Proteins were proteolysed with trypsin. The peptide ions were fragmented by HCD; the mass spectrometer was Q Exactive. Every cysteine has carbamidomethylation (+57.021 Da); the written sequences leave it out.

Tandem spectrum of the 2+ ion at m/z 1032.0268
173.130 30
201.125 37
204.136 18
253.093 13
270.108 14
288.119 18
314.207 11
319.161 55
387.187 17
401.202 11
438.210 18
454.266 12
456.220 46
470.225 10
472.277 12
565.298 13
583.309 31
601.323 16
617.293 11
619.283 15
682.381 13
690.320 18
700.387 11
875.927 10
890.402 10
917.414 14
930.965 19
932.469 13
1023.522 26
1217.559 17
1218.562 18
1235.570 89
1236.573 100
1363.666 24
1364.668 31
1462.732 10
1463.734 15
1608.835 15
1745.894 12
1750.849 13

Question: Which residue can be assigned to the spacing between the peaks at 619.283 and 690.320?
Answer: The difference is 71.037, which corresponds to alanine (A), residue mass 71.037.

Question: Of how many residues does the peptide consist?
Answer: It contains 19 residues.

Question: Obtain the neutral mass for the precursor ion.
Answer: Computed: 2062.039 Da. Method: (m/z − 1.00728) × 2.

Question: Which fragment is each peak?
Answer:
mz,ion
204.136,y(2)
319.161,y(3)
456.220,y(4)
619.283,y(5)
690.320,y(6)
890.402,y(8)
1235.570,y(11)
1363.666,y(12)
1462.732,y(13)
201.125,b(2)
314.207,b(3)
472.277,b(5)
601.323,b(6)
700.387,b(7)
438.210,y(4)-H2O
1217.559,y(11)-H2O
454.266,b(5)-H2O
583.309,b(6)-H2O
682.381,b(7)-H2O
173.130,a(2)
1023.522,p-NH3²⁺
253.093,int(HN[+0.9840])
270.108,int(GTE-H2O)
288.119,int(GTE)
387.187,int(GTEV)
401.202,int(IGTE)
617.293,int(PFTAEA)
1218.562,y(11)-H2O isotope
1236.573,y(11) isotope
1364.668,y(12) isotope
1463.734,y(13) isotope

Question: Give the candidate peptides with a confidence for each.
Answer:
1. SLIGTEVKPFTAEAYHN[+0.9840]GK, 98%